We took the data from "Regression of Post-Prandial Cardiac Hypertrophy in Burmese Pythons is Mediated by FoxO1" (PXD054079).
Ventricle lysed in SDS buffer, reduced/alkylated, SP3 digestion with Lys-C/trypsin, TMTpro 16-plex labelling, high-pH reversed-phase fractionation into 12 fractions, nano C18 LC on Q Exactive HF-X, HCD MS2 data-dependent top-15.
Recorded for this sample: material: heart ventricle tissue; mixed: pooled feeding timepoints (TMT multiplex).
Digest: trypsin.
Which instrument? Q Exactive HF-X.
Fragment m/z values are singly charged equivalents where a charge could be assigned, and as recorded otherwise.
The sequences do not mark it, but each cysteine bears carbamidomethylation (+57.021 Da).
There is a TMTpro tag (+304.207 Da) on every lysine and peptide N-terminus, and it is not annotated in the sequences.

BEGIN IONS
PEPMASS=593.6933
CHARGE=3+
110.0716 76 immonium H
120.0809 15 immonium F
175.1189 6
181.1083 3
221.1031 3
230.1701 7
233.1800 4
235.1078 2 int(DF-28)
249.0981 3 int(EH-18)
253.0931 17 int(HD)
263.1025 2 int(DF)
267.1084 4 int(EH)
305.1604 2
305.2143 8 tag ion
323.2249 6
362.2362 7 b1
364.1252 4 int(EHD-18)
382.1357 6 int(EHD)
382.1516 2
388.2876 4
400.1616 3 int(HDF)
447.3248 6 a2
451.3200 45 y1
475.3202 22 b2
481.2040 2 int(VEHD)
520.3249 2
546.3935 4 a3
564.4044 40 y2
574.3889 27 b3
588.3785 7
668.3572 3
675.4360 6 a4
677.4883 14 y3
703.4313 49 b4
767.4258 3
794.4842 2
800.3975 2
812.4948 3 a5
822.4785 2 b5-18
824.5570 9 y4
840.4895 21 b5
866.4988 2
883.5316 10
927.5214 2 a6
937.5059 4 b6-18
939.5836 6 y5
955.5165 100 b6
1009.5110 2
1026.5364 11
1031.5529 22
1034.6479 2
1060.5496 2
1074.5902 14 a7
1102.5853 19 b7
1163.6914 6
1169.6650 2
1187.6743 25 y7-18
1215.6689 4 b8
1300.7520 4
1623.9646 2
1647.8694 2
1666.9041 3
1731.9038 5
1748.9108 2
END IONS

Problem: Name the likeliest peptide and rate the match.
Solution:
* GIVEHDFIIK	0.99

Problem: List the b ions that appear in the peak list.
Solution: b1, b2, b3, b4, b5, b6, b7 and b8.

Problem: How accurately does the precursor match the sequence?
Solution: Theoretical m/z 593.6935; mass error -0.4 ppm.

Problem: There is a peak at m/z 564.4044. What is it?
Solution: Peak m/z 564.4044 -> y2: the last 2 residues (IK), charge 1+.